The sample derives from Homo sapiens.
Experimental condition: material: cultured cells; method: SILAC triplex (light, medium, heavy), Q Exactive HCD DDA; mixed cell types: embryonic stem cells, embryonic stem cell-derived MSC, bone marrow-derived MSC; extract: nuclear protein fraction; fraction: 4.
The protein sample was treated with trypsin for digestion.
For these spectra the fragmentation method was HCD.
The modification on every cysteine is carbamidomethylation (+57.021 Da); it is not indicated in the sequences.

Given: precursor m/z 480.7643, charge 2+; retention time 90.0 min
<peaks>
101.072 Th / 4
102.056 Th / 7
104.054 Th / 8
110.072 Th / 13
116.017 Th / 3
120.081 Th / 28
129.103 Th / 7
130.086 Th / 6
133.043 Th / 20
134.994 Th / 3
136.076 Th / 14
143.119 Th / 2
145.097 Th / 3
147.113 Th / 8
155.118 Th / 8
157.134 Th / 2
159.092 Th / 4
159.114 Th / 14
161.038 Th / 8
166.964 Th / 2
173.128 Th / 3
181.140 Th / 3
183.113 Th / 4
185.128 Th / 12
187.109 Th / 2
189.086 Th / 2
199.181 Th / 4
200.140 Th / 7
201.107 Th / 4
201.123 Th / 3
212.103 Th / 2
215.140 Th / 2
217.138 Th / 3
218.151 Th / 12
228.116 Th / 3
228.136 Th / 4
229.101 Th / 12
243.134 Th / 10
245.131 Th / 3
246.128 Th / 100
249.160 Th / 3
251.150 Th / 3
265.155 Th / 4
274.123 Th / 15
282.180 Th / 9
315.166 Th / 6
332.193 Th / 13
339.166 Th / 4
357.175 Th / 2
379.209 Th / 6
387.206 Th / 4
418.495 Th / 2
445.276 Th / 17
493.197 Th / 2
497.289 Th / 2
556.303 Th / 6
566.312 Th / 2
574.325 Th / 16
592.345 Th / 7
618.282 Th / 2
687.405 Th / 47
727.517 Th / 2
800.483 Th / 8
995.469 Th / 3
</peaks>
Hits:
  CLLELNAK: confident, 99%
PTMs: only the fixed ones
Elemental formula: C41H73N11O13S
Calculated monoisotopic mass: 959.5110 Da
Mass error: +3.2 ppm
Backbone bonds with an ion: 7 of 7
Source protein: Ubiquitin carboxyl-terminal hydrolase 28 (USP28, Q96RU2)
Protein's organism: Homo sapiens
Neutral mass: 959.514 Da
Ions assigned: 102.056 immonium E | 129.103 y1-H2O | 130.086 y1-NH3 | 133.043 a1 | 147.113 y1 | 200.140 y2-H2O | 201.123 y2-NH3 | 215.140 int. LE-CO | 218.151 y2 | 228.136 int. LN | 243.134 int. LE | 246.128 a2 | 274.123 b2 | 315.166 y3-NH3 | 332.193 y3 | 339.166 int. ELN-H2O | 357.175 int. ELN | 387.206 b3 | 445.276 y4 | 556.303 y5-H2O | 574.325 y5 | 687.405 y6 | 800.483 y7